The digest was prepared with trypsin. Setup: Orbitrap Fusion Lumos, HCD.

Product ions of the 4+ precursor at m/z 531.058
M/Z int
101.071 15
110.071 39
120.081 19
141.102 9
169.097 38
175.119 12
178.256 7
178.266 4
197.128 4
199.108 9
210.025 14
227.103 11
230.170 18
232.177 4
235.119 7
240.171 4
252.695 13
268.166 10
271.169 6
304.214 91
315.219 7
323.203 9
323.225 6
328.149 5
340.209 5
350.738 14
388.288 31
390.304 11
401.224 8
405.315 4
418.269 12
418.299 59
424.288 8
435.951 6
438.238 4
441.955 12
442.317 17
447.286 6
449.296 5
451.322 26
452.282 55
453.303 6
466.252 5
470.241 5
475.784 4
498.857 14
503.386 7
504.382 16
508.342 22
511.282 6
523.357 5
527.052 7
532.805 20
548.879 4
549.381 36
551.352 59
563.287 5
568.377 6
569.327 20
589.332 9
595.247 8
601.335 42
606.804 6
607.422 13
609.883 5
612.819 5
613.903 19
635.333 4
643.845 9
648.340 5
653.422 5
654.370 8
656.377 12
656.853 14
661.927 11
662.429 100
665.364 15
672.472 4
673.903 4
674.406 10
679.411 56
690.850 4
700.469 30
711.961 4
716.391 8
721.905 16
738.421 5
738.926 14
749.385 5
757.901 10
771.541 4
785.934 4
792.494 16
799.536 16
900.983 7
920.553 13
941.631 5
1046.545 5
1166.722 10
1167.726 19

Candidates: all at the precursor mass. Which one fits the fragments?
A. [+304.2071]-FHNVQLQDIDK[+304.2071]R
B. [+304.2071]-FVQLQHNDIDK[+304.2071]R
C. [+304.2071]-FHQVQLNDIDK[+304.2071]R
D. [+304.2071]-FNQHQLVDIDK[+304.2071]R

(B)
b and y ions that find a matching peak: 9 for A, 18 for B, 10 for C and 8 for D.

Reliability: 0.99
Peak annotations: 304.21: y2++ | 551.35: b2 | 679.41: b3 | 452.28: b1 | 601.34: y7++ | 110.07: imm. H | 532.81: y6++ | 120.08: imm. F | 792.49: b4 | 721.91: y9++ | 101.07: imm. Q | 665.36: y8++ | 656.85: y8-NH3++ | 920.55: b5 | 607.42: y2 | 418.27: y4++ | 175.12: y1 | 757.90: b10++ | 643.85: b8++ | 401.22: y7+++ | 424.29: a1 | 523.36: a2 | 749.39: b10-NH3++ | 635.33: b8-NH3++ | 475.78: y5++ | 785.93: y10++